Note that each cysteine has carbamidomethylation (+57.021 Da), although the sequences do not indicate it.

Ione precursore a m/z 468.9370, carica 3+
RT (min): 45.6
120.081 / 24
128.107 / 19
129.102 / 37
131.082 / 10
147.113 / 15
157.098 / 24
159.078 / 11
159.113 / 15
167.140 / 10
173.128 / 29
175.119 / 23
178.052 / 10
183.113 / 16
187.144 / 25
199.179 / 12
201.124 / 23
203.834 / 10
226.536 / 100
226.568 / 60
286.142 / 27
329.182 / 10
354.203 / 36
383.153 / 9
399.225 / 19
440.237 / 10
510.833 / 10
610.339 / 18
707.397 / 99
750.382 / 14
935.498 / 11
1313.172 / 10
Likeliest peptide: VTLGVEVPAVQHR
Match probability: 0.99
Also possible: none close
Chemical formula: C62H105N19O18
Calculated mass: 1403.7885 Da
Explained intensity: 42%
From protein: K Homology domain-containing protein (FOMPIDRAFT_1024915, S8FH79)
Protein positions: 963-975
Measured neutral mass: 1403.789 Da
Residues the ladder does not order: V1-T2, L3-V5, E6-V7, A9-V10, Q11-H12
Peaks accounted for: 707.397 y6; 354.203 y6^2+; 173.128 a2; 286.142 GVE internal; 175.119 y1; 201.124 b2; 399.225 LGVE internal; 610.339 y5; 183.113 b2-H2O; 935.498 y8; 440.237 y3

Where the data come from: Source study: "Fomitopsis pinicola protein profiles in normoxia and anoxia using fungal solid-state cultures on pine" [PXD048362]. The sample derives from Fomitopsis pinicola. The peptides result from digestion with trypsin. Spectrometer: Orbitrap Exploris 480.